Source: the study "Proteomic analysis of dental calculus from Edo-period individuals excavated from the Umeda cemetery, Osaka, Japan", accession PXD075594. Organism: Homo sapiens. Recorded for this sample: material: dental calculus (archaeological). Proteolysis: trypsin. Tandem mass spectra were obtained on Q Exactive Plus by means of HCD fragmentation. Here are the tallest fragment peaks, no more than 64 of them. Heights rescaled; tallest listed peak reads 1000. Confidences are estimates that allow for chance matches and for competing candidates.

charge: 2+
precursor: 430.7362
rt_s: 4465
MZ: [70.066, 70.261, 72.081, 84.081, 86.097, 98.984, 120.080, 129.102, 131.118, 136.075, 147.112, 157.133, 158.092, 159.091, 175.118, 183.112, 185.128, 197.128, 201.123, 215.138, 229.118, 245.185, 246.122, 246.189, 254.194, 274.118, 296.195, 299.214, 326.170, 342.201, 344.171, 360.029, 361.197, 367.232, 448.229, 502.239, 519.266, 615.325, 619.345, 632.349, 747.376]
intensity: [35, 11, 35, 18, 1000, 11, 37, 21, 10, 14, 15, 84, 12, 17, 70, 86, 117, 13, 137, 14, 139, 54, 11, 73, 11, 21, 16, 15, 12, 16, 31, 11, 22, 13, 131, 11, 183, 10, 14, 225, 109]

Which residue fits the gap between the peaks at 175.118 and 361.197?
It works out to 186.079, which fits tryptophan (W) (residue mass 186.079).

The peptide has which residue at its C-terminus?
The residue is arginine (R).

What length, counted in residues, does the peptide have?
Residues: 7.

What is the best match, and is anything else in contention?
LN[+0.9840]LSAWR (98%)

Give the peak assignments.
| m/z | ion |
|---|---|
| 175.118 | y1 |
| 361.197 | y2 |
| 519.266 | y4 |
| 632.349 | y5 |
| 747.376 | y6 |
| 229.118 | b2 |
| 342.201 | b3 |
| 158.092 | y1-NH3 |
| 344.171 | y2-NH3 |
| 502.239 | y4-NH3 |
| 615.325 | y5-NH3 |
| 201.123 | a2 |
| 86.097 | imm(L/I) |
| 159.091 | imm(W) |